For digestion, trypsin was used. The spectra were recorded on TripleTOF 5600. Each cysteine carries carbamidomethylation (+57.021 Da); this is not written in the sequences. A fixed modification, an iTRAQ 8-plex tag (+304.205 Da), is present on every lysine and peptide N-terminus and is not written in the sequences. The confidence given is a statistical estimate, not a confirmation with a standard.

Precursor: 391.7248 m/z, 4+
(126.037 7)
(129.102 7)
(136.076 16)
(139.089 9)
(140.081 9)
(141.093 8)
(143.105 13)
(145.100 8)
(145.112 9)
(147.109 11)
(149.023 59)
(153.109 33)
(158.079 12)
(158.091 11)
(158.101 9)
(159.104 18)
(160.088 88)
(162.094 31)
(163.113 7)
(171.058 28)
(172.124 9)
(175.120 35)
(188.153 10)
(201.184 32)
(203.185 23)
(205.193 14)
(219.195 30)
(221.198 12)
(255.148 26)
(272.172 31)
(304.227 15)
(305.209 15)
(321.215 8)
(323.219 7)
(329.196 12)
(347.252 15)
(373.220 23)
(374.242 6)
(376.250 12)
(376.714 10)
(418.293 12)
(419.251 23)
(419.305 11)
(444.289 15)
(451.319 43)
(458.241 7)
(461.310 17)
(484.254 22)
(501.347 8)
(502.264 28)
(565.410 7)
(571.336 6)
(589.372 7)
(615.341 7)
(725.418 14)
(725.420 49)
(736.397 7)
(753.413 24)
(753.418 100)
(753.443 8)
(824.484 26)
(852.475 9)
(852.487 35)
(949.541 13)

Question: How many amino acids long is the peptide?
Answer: 10 residues.

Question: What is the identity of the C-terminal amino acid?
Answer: R = arginine.

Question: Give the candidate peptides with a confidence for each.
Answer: RYEVPLETPR, probability 99%

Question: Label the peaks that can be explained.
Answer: imm. Y (136.076); y1-NH3 (158.091); y1 (175.120); y2-NH3 (255.148); y2 (272.172); y3 (373.220); b1 (461.310); y4-H2O (484.254); y4 (502.264); y5 (615.341); a3 (725.420); b3-NH3 (736.397); b3 (753.418); b4 (852.487); b5 (949.541)

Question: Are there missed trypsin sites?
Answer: 1: after R1.

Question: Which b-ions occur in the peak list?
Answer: b1, b3, b4 and b5.